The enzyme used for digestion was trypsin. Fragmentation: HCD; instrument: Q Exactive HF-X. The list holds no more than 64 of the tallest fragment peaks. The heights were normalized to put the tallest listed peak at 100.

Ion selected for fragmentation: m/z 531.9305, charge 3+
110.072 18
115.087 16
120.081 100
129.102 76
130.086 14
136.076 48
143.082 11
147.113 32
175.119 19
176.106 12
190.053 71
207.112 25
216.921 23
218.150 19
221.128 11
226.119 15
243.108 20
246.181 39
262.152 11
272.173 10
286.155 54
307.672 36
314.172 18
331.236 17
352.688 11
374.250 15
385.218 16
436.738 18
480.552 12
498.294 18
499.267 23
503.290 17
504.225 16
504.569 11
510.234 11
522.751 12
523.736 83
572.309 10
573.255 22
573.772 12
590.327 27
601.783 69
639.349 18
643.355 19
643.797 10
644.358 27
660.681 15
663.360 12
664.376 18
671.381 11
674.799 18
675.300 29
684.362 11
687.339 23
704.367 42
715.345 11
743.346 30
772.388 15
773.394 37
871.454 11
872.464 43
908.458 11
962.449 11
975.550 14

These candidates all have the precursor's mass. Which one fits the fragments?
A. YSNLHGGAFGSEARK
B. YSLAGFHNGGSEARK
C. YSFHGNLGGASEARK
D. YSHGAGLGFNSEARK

Best fit: D

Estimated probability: 99%
Fragment ions:
mz,ion
110.07,imm(H)
120.08,imm(F)
129.10,y1-H2O
130.09,y1-NH3
136.08,imm(Y)
147.11,y1
352.69,y6++
374.25,y3
503.29,y4
572.31,y5-H2O
590.33,y5
687.34,y6-NH3
704.37,y6
743.35,b8
908.46,y8